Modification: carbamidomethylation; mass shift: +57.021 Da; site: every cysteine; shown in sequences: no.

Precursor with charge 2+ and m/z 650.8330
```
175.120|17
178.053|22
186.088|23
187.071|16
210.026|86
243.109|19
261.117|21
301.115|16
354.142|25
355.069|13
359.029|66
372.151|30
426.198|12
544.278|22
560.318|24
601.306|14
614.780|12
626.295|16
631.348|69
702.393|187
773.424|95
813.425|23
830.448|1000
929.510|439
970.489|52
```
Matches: {"ADGQVGAAATAGGVR": 0.99}
PTMs: none
Calculated mass: 1299.6531 Da
Share of listed intensity explained: 85%
Cleavages seen: 8 of 14
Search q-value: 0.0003
Species: Chlamydomonas reinhardtii
Observed mass: 1299.651 Da
Fragment assignments:
  175.120 y1
  186.088 int. GQ
  187.071 b2
  301.115 int. DGQ
  354.142 b4-H2O
  372.151 b4
  560.318 y6
  631.348 y7
  702.393 y8
  773.424 y9
  813.425 y10-NH3
  830.448 y10
  929.510 y11

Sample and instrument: The sample material stems from Chlamydomonas reinhardtii. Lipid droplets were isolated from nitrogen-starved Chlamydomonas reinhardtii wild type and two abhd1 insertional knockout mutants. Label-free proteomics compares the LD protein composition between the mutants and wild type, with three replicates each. Proteolysis was carried out with trypsin. Data were collected on Q Exactive HF.